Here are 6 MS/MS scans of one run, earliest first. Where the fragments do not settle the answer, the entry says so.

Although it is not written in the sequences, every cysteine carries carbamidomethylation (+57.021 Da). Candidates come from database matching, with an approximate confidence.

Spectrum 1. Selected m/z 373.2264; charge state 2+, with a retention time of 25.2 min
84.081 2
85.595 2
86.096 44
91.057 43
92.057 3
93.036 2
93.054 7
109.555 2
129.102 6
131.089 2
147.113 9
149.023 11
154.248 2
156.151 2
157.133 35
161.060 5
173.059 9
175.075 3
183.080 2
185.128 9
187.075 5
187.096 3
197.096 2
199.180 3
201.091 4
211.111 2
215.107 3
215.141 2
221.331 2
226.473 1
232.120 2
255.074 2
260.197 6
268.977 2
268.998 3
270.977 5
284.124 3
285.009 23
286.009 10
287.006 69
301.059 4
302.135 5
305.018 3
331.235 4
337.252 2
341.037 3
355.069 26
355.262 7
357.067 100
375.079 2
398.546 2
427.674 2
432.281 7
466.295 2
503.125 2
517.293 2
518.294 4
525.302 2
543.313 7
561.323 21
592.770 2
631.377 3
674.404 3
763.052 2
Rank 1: ALETALK - fairly high
Modified residues: none | Molecular formula: C33H60N8O11 | Calculated monoisotopic mass: 744.4382 Da | Matched intensity: 28% | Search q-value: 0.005
Annotated peaks:
84.08: Imm-K-NH3
86.10: Imm-L/I
129.10: y(1)-H2O
147.11: y(1)
157.13: a(2)
185.13: b(2)
260.20: y(2)
284.12: int ETA-H2O
302.14: int ETA
331.24: y(3)
432.28: y(4)
543.31: y(5)-H2O
561.32: y(5)
674.40: y(6)

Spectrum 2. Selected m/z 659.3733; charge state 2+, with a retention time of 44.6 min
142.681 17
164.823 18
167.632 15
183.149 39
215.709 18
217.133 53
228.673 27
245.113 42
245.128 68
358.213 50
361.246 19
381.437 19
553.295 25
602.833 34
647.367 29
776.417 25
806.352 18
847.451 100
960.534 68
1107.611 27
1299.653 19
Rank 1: IPFIAQ(deam)TGQTLK - fairly high
Modified residues: deamidation on Q6 | Molecular formula: C61H100N14O18 | Calculated monoisotopic mass: 1316.7340 Da | Matched intensity: 70% | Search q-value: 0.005
Annotated peaks:
183.15: a(2)
217.13: int PF-CO
245.13: int PF
358.21: b(3)
361.25: y(3)
602.83: y(11)^2
647.37: y(6)
776.42: y(7)
847.45: y(8)
960.53: y(9)
1107.61: y(10)

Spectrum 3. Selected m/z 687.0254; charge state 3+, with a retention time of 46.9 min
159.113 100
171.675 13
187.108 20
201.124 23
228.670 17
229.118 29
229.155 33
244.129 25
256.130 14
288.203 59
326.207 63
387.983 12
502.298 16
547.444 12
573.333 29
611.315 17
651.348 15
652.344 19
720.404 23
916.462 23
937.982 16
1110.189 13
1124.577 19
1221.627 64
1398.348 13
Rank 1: SVSVINHTPPGSYFAVDIR - fairly high
Modified residues: none | Molecular formula: C93H143N25O28 | Calculated monoisotopic mass: 2058.0534 Da | Matched intensity: 60% | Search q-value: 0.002
Annotated peaks:
159.11: a(2)
187.11: b(2)
201.12: int DI-CO
229.12: int DI
256.13: b(3)-H2O
288.20: y(2)
502.30: y(4)
573.33: y(5)
611.32: y(11)^2
720.40: y(6)
1124.58: y(10)
1221.63: y(11)

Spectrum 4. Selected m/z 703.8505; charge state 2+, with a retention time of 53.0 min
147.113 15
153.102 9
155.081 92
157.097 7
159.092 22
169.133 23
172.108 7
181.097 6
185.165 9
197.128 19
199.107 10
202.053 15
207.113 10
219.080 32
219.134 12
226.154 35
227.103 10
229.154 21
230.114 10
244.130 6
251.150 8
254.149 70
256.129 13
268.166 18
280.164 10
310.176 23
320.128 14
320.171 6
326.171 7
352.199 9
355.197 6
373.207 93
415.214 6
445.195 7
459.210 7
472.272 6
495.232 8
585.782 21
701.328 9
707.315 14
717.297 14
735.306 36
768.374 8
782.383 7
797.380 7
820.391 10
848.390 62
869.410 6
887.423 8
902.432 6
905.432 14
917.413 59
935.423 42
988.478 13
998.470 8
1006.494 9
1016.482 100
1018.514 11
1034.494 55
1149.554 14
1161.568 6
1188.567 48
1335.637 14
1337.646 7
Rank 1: FSDFTHISVPGVT - medium
Annotated peaks:
155.08: int PG
157.10: int GV
169.13: int VP-CO
197.13: int VP
207.11: a(2)
219.13: y(2)
251.15: int HI
254.15: int VPG
352.20: int THI
355.20: y(4)-H2O
373.21: y(4)
459.21: b(8)-H2O^2
472.27: y(5)
585.78: b(11)-H2O^2
707.32: a(6)
717.30: b(6)-H2O
735.31: b(6)
848.39: b(7)
917.41: b(8)-H2O
935.42: b(8)
1006.49: a(9)
1016.48: b(9)-H2O
1034.49: b(9)
1188.57: b(11)

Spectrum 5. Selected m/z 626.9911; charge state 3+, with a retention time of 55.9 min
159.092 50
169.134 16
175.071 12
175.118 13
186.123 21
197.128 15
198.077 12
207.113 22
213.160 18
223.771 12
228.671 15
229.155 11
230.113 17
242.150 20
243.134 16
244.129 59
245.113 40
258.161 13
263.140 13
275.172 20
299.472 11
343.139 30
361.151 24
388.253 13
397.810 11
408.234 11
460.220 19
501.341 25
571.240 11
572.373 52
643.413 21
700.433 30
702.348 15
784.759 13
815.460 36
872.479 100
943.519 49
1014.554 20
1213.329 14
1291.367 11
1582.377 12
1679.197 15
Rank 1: SSWVLEYAAGN(deam)GAALLQK - high
Modified residues: deamidation on N11 | Molecular formula: C85H131N21O27 | Calculated monoisotopic mass: 1877.9523 Da | Matched intensity: 61% | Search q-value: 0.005
Annotated peaks:
159.09: Imm-W
175.07: b(2)
213.16: int VL
242.15: int LQ
243.13: int LE
275.17: y(2)
343.14: b(3)-H2O
361.15: b(3)
388.25: y(3)
408.23: y(8)^2
460.22: b(4)
501.34: y(4)
572.37: y(5)
643.41: y(6)
700.43: y(7)
702.35: b(6)
815.46: y(8)
872.48: y(9)
943.52: y(10)
1014.55: y(11)

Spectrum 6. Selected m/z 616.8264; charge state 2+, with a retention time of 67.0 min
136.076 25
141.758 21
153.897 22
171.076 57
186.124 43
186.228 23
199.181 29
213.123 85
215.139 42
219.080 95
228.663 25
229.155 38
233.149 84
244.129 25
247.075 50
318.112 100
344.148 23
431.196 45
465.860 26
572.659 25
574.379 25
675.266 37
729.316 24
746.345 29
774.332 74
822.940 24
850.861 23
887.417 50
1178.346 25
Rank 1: DMALEDVLIIT - high
Modified residues: none | Molecular formula: C54H93N11O19S | Calculated monoisotopic mass: 1231.6370 Da | Matched intensity: 50% | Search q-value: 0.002
Annotated peaks:
215.14: y(2)-H2O
219.08: a(2)
233.15: y(2)
247.08: b(2)
318.11: b(3)
344.15: int EDV
431.20: b(4)
675.27: b(6)
774.33: b(7)
887.42: b(8)

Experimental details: Eight temperate bacteriophages isolated from clinical enterohemorrhagic E. coli isolates were characterized by genome sequencing, electron microscopy and receptor identification. Proteomics of CsCl-purified phage particles confirmed which predicted phage proteins are present in the virions. Each run is one purified phage. Enzyme: trypsin. The fragmentation method was HCD, and the measurements were made on Orbitrap Fusion Lumos.